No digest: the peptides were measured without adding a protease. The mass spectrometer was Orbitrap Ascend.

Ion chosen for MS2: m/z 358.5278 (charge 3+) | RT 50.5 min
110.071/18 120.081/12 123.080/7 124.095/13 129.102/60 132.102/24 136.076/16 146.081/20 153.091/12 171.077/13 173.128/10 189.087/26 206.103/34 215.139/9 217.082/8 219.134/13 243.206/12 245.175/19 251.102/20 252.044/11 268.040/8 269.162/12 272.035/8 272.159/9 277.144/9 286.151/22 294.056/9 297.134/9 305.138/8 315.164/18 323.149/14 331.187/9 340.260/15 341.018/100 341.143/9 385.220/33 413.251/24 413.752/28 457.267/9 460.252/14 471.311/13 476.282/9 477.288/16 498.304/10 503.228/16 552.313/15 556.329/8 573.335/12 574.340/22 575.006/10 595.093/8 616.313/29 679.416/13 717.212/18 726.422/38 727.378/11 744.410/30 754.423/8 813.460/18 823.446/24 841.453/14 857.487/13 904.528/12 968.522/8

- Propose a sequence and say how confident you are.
  SELKIM[Oxidation]SHL
Certainty: almost certain, 99%

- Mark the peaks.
  110.07,immonium H
132.10,y1
189.09,a2
217.08,b2
269.16,y2
503.23,y4
552.31,y5-CH4SO
616.31,y5
727.38,y6-NH3
744.41,y6
857.49,y7
968.52,y8-H2O